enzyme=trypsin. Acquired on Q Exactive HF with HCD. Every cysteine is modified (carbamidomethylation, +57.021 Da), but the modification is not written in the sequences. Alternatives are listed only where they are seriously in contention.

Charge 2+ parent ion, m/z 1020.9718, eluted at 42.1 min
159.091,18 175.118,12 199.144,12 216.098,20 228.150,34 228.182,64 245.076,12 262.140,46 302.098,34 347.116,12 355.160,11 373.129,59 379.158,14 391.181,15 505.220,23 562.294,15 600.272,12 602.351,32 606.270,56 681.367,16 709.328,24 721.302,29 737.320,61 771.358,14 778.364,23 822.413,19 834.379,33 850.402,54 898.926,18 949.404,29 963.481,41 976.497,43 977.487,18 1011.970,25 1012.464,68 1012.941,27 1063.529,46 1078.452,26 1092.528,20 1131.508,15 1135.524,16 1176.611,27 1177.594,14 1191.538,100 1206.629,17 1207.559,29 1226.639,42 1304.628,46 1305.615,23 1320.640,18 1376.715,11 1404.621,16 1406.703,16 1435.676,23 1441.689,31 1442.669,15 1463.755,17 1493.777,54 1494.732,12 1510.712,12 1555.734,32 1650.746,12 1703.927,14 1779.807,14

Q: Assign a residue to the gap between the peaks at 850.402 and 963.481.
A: The gap is 113.079, which matches leucine or isoleucine (L/I), residue mass 113.084.

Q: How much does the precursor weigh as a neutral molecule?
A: Applying (m/z − 1.00728) × 2 yields 2039.929 Da.

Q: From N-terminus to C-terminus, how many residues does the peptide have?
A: 18 amino acid residues.

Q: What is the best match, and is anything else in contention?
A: DEGAINHILEDLDTNEDK
Probability: 99%

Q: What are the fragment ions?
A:
1191.538 y10+
1012.464 parent-NH3++
737.320 b7+
373.129 b4+
606.270 y5+
850.402 b8+
1304.628 y11+
262.140 y2+
963.481 b9+
302.098 b3+
834.379 y7+
1555.734 y13+
1441.689 y12+
1207.559 b11+
721.302 y6+
949.404 y8+
1078.452 y9+
1011.970 parent-H2O++
709.328 b13-H2O++
1435.676 b13+
505.220 y4+
778.364 y13++
1092.528 b10+
216.098 internal-TN
822.413 a8+
1320.640 b12+
898.926 y16++
391.181 y3+
1779.807 b16+
1650.746 b15+
600.272 b6+
245.076 b2+

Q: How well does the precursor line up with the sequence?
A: The calculated m/z is 1020.9715, so the error is +0.3 ppm.

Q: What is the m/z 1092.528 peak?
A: At m/z 1092.528 the ion is b10+, which denotes the first 10 residues (DEGAINHILE), charge 1+.

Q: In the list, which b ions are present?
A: b2, b3, b4, b6, b7, b8, b9, b10, b11, b12, b13, b15 and b16.